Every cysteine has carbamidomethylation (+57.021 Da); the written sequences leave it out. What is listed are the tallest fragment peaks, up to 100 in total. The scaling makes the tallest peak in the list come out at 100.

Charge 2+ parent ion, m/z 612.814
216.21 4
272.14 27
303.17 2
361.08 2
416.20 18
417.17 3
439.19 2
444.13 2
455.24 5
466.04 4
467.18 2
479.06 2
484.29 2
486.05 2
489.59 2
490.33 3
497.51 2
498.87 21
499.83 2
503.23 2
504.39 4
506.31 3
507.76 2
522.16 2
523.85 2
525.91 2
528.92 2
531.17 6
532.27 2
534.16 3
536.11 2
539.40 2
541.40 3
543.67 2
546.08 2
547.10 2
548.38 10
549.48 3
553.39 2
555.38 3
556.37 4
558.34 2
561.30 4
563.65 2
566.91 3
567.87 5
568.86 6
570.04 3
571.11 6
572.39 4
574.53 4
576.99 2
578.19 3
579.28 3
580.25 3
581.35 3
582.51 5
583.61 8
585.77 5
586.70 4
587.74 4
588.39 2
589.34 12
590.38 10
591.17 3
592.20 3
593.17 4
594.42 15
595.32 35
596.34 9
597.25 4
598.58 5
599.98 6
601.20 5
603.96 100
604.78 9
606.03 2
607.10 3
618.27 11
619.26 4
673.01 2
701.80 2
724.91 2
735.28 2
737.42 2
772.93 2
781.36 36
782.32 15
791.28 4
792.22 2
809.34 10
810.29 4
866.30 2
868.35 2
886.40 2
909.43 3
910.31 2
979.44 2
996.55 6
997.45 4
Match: EVSKYSDIQR
Confidence: 0.99
Chemical formula: C52H85N15O19
Cleavages seen: 8 of 9
Protein match: Platelet-derived growth factor receptor alpha (Pdgfra, P26618)
Residues: 750-759
Species: Mus musculus
Observed mass: 1223.613 Da
Marked peaks: y2 at 303.17; y3 at 416.20; y3+i at 417.17; b4 at 444.13; y8^2 at 498.87; y4 at 531.17; y4+i at 532.27; y9^2 at 548.38; b5-H2O at 589.34; precursor-H2O^2 at 603.96; y5 at 618.27; y5+i at 619.26; y6 at 781.36; y6+i at 782.32; b7-H2O at 791.28; b7 at 809.34; b7+i at 810.29; y7 at 909.43; y7+i at 910.31; y8-NH3 at 979.44; y8 at 996.55; y8+i at 997.45

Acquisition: The sample material stems from Mus musculus. Peptides were generated by digestion with trypsin. Acquired on Orbitrap Fusion ETD. The fragment scans are low resolution (about ±0.5 m/z).